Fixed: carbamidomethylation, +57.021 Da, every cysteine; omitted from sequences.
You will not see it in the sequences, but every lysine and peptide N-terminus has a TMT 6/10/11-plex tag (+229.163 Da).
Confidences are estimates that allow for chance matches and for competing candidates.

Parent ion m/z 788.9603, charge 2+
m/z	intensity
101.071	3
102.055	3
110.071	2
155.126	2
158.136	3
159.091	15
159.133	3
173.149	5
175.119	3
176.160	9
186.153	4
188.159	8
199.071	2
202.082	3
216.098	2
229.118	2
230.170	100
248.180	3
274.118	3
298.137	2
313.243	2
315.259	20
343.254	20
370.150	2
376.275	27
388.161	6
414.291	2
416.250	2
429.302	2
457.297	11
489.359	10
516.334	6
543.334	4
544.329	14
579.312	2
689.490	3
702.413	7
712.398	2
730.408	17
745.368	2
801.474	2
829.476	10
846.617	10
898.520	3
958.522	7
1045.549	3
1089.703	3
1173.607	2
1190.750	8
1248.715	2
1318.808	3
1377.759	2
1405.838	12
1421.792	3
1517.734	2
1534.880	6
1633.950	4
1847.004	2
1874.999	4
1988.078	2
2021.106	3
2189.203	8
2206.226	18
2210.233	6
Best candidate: IAELCANSIK (0.98)
Mods: only the fixed ones
Calculated mass: 1575.9060 Da
Share of listed intensity explained: 40%
Backbone bonds with an ion: 5 of 9
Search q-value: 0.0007
From protein: Desmoplakin (DSP, P15924)
Location: 950-959
Taxon: Homo sapiens
Observed mass: 1575.906 Da
Order not fixed by the main ion series: L4-S8
Peak assignments:
101.071	3	none
102.055	3	immonium E
110.071	2	none
155.126	2	none
158.136	3	none
159.091	15	none
159.133	3	none
173.149	5	none
175.119	3	none
176.160	9	none
186.153	4	none
188.159	8	none
199.071	2	none
202.082	3	none
216.098	2	none
229.118	2	none
230.170	100	tag ion
248.180	3	none
274.118	3	none
298.137	2	none
313.243	2	none
315.259	20	a1
343.254	20	b1
370.150	2	none
376.275	27	y1
388.161	6	none
414.291	2	b2
416.250	2	none
429.302	2	none
457.297	11	none
489.359	10	y2
516.334	6	none
543.334	4	b3
544.329	14	none
579.312	2	none
689.490	3	none
702.413	7	none
712.398	2	none
730.408	17	none
745.368	2	none
801.474	2	none
829.476	10	none
846.617	10	none
898.520	3	none
958.522	7	none
1045.549	3	none
1089.703	3	none
1173.607	2	none
1190.750	8	none
1248.715	2	none
1318.808	3	none
1377.759	2	none
1405.838	12	none
1421.792	3	none
1517.734	2	none
1534.880	6	none
1633.950	4	none
1847.004	2	none
1874.999	4	none
1988.078	2	none
2021.106	3	none
2189.203	8	none
2206.226	18	none
2210.233	6	none

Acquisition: The sample was prepared from Homo sapiens. Sample conditions: material: esophageal biopsy; multiplexed: Barrett's esophagus, paired adjacent normal and non-Barrett's control biopsies. Proteolytic enzyme: trypsin. The instrument was Q Exactive HF-X. Fragment peaks have been charge-reduced to 1+ wherever their charge could be determined.